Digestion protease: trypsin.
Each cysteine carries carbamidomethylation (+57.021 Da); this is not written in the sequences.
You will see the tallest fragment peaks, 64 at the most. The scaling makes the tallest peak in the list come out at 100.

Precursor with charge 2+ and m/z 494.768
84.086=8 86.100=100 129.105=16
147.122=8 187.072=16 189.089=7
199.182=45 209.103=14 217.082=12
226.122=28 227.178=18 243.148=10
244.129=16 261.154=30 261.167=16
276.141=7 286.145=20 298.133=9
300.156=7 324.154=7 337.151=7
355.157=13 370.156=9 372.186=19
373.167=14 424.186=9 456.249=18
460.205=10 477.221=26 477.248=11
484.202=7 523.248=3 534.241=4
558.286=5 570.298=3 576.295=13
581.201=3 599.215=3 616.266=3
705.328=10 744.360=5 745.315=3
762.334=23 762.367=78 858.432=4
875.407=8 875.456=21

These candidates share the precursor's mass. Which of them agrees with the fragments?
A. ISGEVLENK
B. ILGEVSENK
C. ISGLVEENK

Option B. Ion matches (b and y): 2 for A, 7 for B and 2 for C.

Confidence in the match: near certain
Ions assigned: 187.072 (int(GE)), 199.182 (a(2)), 217.082 (int(SE)), 227.178 (b(2)), 244.129 (y(2)-NH3), 261.154 (y(2)), 300.156 (int(LGE)), 372.186 (y(3)-H2O), 373.167 (y(3)-NH3), 460.205 (y(4)-NH3), 477.221 (y(4)), 558.286 (y(5)-H2O), 576.295 (y(5)), 705.328 (y(6)), 744.360 (y(7)-H2O), 762.367 (y(7)), 858.432 (y(8)-NH3), 875.456 (y(8))